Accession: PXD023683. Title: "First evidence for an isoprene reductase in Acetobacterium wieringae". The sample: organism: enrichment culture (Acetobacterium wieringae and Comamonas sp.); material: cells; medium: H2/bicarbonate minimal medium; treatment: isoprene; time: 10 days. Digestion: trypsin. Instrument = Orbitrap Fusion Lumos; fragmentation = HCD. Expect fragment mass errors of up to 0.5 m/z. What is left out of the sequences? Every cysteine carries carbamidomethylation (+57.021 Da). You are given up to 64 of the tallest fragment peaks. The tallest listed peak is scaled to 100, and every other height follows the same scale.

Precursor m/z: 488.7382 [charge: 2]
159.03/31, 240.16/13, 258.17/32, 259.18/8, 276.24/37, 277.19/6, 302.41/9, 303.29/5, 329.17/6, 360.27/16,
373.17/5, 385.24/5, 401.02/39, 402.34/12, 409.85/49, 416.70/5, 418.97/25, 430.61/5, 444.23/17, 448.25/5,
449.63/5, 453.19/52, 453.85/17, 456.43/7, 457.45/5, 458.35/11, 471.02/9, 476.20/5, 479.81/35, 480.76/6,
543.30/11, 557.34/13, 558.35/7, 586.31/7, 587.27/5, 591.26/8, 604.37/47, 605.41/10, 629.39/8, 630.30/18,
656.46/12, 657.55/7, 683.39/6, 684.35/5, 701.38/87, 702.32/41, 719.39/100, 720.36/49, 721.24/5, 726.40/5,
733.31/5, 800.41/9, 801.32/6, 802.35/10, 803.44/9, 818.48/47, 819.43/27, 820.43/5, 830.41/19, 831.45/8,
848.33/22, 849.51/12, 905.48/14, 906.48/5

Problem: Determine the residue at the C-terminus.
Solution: K, that is, lysine.

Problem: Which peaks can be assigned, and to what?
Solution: 276.24 -> y2+, 604.37 -> y5+, 719.39 -> y6+, 360.27 -> y6++, 818.48 -> y7+, 409.85 -> y7++, 905.48 -> y8+, 453.19 -> y8++, 159.03 -> b2+, 258.17 -> b3+, 701.38 -> b7+, 830.41 -> b8+, 800.41 -> y7-H2O+, 444.23 -> y8-H2O++, 240.16 -> b3-H2O+, 683.39 -> b7-H2O+, 479.81 -> precursor-H2O++, 605.41 -> y5+ iso1, 702.32 -> b7+ iso1, 720.36 -> y6+ iso1, 819.43 -> y7+ iso1, 831.45 -> b8+ iso1, 906.48 -> y8+ iso1

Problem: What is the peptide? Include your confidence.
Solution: ASVDGRDEK, 99%

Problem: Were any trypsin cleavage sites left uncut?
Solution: Missed sites: 1, after R6.